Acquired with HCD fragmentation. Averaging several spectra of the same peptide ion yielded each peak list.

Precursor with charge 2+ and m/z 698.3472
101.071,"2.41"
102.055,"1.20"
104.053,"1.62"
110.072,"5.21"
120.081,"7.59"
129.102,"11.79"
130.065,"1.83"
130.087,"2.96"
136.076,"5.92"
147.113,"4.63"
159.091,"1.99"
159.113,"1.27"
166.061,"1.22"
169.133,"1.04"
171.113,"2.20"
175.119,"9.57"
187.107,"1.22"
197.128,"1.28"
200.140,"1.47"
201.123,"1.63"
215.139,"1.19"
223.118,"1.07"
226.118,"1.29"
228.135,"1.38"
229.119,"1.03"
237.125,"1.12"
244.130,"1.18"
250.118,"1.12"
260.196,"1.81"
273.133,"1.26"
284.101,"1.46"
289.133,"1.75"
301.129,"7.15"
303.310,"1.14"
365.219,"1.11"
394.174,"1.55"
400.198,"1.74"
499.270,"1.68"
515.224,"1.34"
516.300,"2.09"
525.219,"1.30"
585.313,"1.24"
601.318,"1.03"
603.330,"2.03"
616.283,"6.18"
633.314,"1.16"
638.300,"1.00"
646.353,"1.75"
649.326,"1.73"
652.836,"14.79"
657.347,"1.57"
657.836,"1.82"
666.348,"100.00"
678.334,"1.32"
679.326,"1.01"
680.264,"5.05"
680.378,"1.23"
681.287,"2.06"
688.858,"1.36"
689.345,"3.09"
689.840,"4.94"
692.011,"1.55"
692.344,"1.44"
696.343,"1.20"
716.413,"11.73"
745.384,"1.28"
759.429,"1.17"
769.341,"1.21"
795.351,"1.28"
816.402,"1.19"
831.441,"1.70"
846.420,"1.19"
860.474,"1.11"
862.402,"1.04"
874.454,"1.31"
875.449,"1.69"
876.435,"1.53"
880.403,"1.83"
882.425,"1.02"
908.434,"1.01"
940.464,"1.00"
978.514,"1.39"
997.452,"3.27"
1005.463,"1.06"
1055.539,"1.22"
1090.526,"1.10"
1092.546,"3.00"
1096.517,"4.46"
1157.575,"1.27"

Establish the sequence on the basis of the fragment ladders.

At charge 2+, a precursor m/z of 698.3472 gives a neutral mass of 1394.680 Da.

y series, C-terminal residue first, counted from water plus a proton (19.018):
y1 175.119: +156.101 = R
y? 516.300: +341.181 = residues not identified by this step
y? 603.330: +87.030 = S
y? 716.413: +113.083 = L/I
y? 831.441: +115.028 = D
y? 978.514: +147.073 = F
y? 1092.546: +114.032 = N
The whole peptide (MH+) lies 303.14 above the last y ion, matching maybe M(+15.99) + R; order not shown

From the N-terminus, the b series, with one proton (1.007) as its origin:
b? 880.403: +879.396 = residues not identified by this step
b? 1090.526: +210.123 = maybe L/I + P; order not shown
Going from the last b ion to the whole peptide (MH+ minus water): 287.15 = maybe M + R; order not shown

From b 1090.526, y 175.119 and the neutral mass: 131.05 = M

Combined: [303.14 Da]NFDLS[210.123 Da]MR. These steps give only the mass of each gap. L = Leu or Ile.

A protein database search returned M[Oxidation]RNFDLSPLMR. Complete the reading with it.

303.14: M[Oxidation]R, 303.137 by calculation
210.123: PL, 210.137 by calculation
Whole peptide: calculated 1394.680 Da, measured 1394.680.

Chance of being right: 0.99
Ion assignments: 175.12: y1, 516.30: y4, 603.33: y5, 716.41: y6, 831.44: y7, 978.51: y8, 1092.55: y9, 880.40: b7, 1090.53: b9, 289.13: y2-NH3, 499.27: y4-NH3, 585.31: y5-H2O, 616.28: b5-CH4SO, 816.40: b7-CH4SO, 862.40: b7-H2O, 1157.58: b10-CH4SO, 666.35: precursor-CH4SO^2, 689.35: precursor-H2O^2, 689.84: precursor-NH3^2, 104.05: Imm-M, 120.08: Imm-F